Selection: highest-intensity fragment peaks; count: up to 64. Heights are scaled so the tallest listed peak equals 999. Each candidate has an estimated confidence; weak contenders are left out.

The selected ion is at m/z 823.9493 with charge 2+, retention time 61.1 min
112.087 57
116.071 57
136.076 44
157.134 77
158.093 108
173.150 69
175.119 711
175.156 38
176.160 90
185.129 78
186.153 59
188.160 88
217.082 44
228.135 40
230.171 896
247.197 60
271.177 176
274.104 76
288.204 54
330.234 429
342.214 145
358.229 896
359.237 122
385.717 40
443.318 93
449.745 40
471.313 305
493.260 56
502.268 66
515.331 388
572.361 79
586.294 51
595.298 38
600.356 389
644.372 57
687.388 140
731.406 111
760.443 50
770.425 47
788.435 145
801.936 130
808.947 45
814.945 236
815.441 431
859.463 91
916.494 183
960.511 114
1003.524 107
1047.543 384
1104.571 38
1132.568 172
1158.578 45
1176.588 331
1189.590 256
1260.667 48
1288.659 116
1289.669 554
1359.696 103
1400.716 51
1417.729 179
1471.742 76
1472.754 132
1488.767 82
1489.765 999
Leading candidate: [+229.1629]-QLESTQSEGVALR, 0.99
Modified residues: a TMT 6/10/11-plex tag on the N-terminus
Molecular formula: C66[13C]4H120N19[15N]O25
Theoretical neutral mass: 1645.8838 Da
Precursor mass error: +0.1 ppm
Explained intensity: 78%
Bonds covered: 12 of 12
Observed mass: 1645.884 Da
Order not shown by the fragments: none
Peaks accounted for: 112.087 = Imm-R-NH3; 157.134 = internal AL-CO; 158.093 = y1-NH3; 175.119 = y1; 185.129 = internal AL; 217.082 = internal ES; 228.135 = internal GVA; 230.171 = whole tag; 271.177 = y2-NH3; 274.104 = internal SEG; 288.204 = y2; 330.234 = a1; 342.214 = y3-NH3; 358.229 = b1; 359.237 = y3; 443.318 = a2; 471.313 = b2; 515.331 = y5; 572.361 = a3; 600.356 = b3; 644.372 = y6; 687.388 = b4; 731.406 = y7; 760.443 = a5; 770.425 = b5-H2O; 788.435 = b5; 814.945 = p-H2O^2+; 815.441 = p-NH3^2+; 859.463 = y8; 916.494 = b6; 960.511 = y9; 1003.524 = b7; 1047.543 = y10; 1104.571 = a8; 1132.568 = b8; 1158.578 = y11-H2O; 1176.588 = y11; 1189.590 = b9; 1260.667 = a10; 1288.659 = b10; 1289.669 = y12; 1359.696 = b11

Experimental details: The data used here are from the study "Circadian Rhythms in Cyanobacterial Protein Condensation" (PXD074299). The sample was taken from Synechococcus elongatus PCC 7942 = FACHB-805. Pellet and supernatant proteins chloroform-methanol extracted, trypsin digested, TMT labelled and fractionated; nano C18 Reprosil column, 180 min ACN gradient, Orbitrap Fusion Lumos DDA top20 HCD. Recorded for this sample: strain: PCC 7942; time: dawn; extract: soluble supernatant fraction. Protein cleavage by trypsin. Precursors were fragmented using HCD; instrument: Orbitrap Fusion Lumos.